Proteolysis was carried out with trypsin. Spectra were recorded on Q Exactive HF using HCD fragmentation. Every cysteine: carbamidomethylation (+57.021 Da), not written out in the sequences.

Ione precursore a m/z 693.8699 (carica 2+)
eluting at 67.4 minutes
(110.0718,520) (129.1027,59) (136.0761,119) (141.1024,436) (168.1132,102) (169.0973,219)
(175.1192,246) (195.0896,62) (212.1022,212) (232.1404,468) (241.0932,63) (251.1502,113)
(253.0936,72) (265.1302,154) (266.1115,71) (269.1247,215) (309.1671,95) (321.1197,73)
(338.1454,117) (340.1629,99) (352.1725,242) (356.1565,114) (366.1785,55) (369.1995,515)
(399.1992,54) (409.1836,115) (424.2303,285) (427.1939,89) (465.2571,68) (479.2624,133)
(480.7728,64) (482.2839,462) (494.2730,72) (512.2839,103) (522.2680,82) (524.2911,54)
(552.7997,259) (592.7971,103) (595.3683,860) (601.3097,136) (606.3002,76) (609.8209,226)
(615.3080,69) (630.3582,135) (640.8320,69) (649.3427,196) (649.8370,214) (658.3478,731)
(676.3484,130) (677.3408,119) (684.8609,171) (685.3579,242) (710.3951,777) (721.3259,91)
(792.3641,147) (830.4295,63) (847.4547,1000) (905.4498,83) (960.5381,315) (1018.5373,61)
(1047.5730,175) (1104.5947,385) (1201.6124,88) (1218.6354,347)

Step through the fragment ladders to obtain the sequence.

Precursor record: m/z 693.8699 | charge 2+ | neutral mass 1385.725 Da.

y fragments, read from the C-terminus, starting with one water and one proton (19.018):
y1 175.1192: +156.1014 = R
y2 232.1404: +57.0212 = G
y3 369.1995: +137.0591 = H
y4 482.2839: +113.0844 = L/I
y5 595.3683: +113.0844 = L/I
y6 710.3951: +115.0268 = D
y7 847.4547: +137.0596 = H
y8 960.5381: +113.0834 = L/I
y9 1047.5730: +87.0349 = S
y10 1104.5947: +57.0217 = G
y11 1218.6354: +114.0407 = N
Subtracting the last y ion from MH+: 168.10 = a gap that may be A + P (this step gives no order)

The b series goes from the N-terminus, and its starting value is a proton (1.007):
b2 169.0973: +168.0900 = a gap that may be A + P (this step gives no order)
b4 340.1629: +171.0656 = a gap that may be G + N (this step gives no order)
b5 427.1939: +87.0310 = S
b7 677.3408: +250.1469 = a gap that may be H + L/I (this step gives no order)
b8 792.3641: +115.0233 = D
b9 905.4498: +113.0857 = L/I
b10 1018.5373: +113.0875 = L/I
From the final b ion to the full peptide (MH+, water subtracted): 350.18 = a gap, not read here

So far the sequence reads <gap 168.0900>NGSLHDLLHGR, with masses in place of the unread parts. Leu and Ile weigh the same, so both are written L.

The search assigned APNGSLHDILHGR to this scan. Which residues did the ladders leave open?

168.0900 Da is AP, whose residues add up to 168.090.
Total: 1385.716 Da calculated, 1385.725 Da from the precursor.

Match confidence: 0.99
Explained peaks: 175.1192 y1 +R, 232.1404 y2 +G, 369.1995 y3 +H, 482.2839 y4 +L, 595.3683 y5 +I, 710.3951 y6 +D, 847.4547 y7 +H, 424.2303 y7++, 960.5381 y8 +L, 480.7728 y8++, 1047.5730 y9 +S, 524.2911 y9++, 1104.5947 y10 +G, 552.7997 y10++, 1218.6354 y11 +N, 609.8209 y11++, 658.3478 y12++ +P, 169.0973 b2 +AP, 340.1629 b4 +NG, 427.1939 b5 +S, 677.3408 b7 +LH, 792.3641 b8 +D, 905.4498 b9 +I, 1018.5373 b10 +L, 352.1725 y3-NH3, 465.2571 y4-NH3, 830.4295 y7-NH3, 1201.6124 y11-NH3, 601.3097 y11-NH3++, 649.3427 y12-H2O++, 649.8370 y12-NH3++, 265.1302 b3-H2O, 266.1115 b3-NH3, 409.1836 b5-H2O, 522.2680 b6-H2O, 141.1024 a2, 399.1992 a5, 684.8609 parent-H2O++, 685.3579 parent-NH3++, 195.0896 int. HG, 212.1022 int. PN, 251.1502 int. LH, 253.0936 int. HD, 269.1247 int. PNG, 356.1565 int. PNGS, 366.1785 int. LHD, 479.2624 int. LHDI, 606.3002 int. PNGSLH, 110.0718 H immonium